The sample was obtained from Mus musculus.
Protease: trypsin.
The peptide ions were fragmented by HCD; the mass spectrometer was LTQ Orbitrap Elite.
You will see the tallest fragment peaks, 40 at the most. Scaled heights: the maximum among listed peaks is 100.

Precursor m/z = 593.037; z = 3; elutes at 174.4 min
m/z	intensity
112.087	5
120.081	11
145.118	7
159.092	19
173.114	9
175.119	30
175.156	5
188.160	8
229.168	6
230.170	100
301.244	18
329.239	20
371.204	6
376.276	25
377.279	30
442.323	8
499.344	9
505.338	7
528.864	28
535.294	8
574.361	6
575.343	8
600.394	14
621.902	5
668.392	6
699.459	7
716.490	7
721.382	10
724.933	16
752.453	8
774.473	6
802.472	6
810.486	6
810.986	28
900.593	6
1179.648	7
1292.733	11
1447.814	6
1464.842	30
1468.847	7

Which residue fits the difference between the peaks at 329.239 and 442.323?
The distance between the peaks is 113.084, which fits the residue mass of leucine or isoleucine (L/I), 113.084.

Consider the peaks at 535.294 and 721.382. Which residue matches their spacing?
Observed 186.088, residue mass 186.079, matched to tryptophan (W).

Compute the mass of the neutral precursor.
In daltons, 1776.089, from (m/z − 1.00728) × 3.

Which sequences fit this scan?
(+229.16)-VLGTVK(+229.16)WFNVR [99%]

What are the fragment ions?
intact tag 230.170
y1 175.119
b6^2+ 528.864
b1 329.239
immonium W 159.092
a1 301.244
y10^2+ 724.933
b4 600.394
immonium F 120.081
y5 721.382
b3 499.344
y4 535.294
b9^2+ 752.453
b2 442.323
b5 699.459
y3-NH3 371.204
y9^2+ 668.392
immonium R-NH3 112.087
b7^2+ 621.902

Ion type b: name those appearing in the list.
b1, b2, b3, b4, b5, b6, b7 and b9.

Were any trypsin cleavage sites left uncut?
1 skipped, after K6.